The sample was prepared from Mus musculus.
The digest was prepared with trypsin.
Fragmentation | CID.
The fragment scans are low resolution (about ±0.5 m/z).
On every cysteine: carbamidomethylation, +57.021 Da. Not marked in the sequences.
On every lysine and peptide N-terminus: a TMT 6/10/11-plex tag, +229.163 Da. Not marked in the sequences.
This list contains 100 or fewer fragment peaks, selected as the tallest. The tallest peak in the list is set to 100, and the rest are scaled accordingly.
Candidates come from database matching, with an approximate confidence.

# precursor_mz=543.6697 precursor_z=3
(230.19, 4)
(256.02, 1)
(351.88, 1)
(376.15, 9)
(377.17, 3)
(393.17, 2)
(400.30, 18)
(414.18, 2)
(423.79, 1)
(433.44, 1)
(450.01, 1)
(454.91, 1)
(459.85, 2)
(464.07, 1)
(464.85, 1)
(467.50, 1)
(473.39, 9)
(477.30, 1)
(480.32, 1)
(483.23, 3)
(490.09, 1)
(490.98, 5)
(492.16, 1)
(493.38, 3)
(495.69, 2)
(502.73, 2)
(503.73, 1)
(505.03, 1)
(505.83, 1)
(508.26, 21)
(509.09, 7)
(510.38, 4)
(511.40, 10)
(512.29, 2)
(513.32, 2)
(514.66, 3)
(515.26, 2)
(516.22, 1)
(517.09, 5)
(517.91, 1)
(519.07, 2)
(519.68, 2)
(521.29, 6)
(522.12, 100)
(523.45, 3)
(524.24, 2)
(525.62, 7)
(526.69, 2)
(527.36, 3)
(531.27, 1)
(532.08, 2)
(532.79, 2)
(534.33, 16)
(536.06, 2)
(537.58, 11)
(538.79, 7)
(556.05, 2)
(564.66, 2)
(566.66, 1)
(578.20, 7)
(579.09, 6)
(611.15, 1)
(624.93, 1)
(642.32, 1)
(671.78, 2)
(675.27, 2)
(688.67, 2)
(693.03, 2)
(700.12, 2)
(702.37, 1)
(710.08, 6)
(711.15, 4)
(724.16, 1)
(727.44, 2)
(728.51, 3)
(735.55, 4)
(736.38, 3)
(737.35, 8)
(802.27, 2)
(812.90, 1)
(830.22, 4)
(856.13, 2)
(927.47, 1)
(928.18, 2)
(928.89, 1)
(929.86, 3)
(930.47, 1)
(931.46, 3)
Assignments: 376.15 is y1, 377.17 is y1 iso1, 400.30 is b3^2+, 473.39 is y2 or y6^2+, 514.66 is b5^2+, 522.12 is y7^2+, 537.58 is parent-H2O^3+
Sequence: KPDQTQPK (strong)
Modifications: only the fixed ones
Molecular formula: C64[13C]12H128N15[15N]3O20
Calculated mass: 1627.9866 Da
Precursor mass error: +0.4 ppm
Share of listed intensity explained: 39%
Bond coverage: 4 of 7
Organism: Mus musculus
Observed mass: 1627.987 Da
Order taken from the database: P2-D3, Q4-T5, Q6-P7